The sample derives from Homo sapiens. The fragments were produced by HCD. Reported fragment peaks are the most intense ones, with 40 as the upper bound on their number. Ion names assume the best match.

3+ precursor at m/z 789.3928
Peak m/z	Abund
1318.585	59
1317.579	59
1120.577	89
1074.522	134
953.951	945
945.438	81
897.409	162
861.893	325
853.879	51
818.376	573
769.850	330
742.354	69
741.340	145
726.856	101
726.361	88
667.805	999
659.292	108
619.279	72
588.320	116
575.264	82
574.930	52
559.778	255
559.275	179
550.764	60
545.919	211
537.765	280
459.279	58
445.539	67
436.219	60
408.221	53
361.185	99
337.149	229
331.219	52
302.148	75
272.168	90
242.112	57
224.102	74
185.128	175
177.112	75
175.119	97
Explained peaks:
175.119: y1 +R
331.219: y2 +R
588.320: y4 +QE
619.279: y10 2+
667.805: y11 2+ +P
741.340: y12 2+ +F
769.850: y13 2+ +G
818.376: y14 2+ +P
861.893: y15 2+ +S
897.409: y16 2+ +A
953.951: b18 2+
1317.579: y11-NH3
659.292: y11-NH3 2+
945.438: b18-NH3 2+
185.128: internal LA
224.102: internal SPG-H2O
242.112: internal SPG
302.148: internal PGF
1318.585: y11-NH3 13C
Matches: {"VFGRLASPGFPGEYANDQERR": "99%"}
Elemental formula: C104H156N32O32; Monoisotopic mass: 2365.1563 Da; Precursor mass error: +0.1 ppm; Intensity explained: 65%; Backbone bonds with an ion: 11 of 20; Species: Homo sapiens; Observed mass: 2365.157 Da